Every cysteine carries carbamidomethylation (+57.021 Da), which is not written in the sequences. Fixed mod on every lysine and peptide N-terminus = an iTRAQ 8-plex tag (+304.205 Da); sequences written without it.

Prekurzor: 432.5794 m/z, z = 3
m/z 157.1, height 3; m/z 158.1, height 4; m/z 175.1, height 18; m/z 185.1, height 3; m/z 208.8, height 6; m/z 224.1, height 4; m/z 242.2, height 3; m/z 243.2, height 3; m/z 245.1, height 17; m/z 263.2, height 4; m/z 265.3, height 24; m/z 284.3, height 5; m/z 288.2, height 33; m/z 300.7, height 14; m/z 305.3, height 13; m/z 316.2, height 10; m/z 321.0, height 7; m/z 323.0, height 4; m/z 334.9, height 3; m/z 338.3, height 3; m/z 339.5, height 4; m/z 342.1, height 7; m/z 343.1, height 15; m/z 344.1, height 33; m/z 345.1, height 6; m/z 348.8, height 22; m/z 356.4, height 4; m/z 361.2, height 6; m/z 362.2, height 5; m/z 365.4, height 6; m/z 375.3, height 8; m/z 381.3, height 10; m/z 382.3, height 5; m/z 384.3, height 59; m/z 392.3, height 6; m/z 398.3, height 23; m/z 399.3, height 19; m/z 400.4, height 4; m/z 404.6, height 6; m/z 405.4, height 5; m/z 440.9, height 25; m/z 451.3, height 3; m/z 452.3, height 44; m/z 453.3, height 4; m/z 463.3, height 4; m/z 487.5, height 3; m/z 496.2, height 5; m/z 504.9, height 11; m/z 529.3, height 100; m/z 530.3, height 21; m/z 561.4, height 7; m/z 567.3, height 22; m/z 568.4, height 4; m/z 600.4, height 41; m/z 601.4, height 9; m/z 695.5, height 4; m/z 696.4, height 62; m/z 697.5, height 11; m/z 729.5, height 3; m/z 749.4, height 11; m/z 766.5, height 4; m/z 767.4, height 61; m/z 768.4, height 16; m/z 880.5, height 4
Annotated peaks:
- y1, 175.1
- y2, 288.2
- y4, 529.3
- y4(2+), 265.3
- y5, 600.4
- y5(2+), 300.7
- y6, 729.5
- y6(2+), 365.4
- b1, 452.3
- b2, 567.3
- b3, 696.4
- b3(2+), 348.8
- b4, 767.4
- b4(2+), 384.3
- b5, 880.5
- b5(2+), 440.9
- b6(2+), 504.9
- b7(2+), 561.4
- y1-NH3, 158.1
- y3-H2O, 398.3
- b4-H2O, 749.4
- b4-H2O(2+), 375.3
- b1 13C, 453.3
- y4 13C, 530.3
- b2 13C, 568.4
- y5 13C, 601.4
- b3 13C, 697.5
- b4 13C, 768.4
Match: FDEAIQLR, almost certain
Elemental formula: C51[13C]7H94N15[15N]O17
Explained intensity: 73%
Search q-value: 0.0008

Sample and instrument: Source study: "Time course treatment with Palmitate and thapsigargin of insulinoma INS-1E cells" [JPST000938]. The biological source of the sample is Rattus rattus. Recorded for this sample: material: INS-1E insulinoma cells; strain: INS-1E. Proteolysis: trypsin. The instrument in this experiment was LTQ Orbitrap Velos; ions were fragmented by CID. Low-resolution MS/MS; allow 0.5 m/z on fragment masses.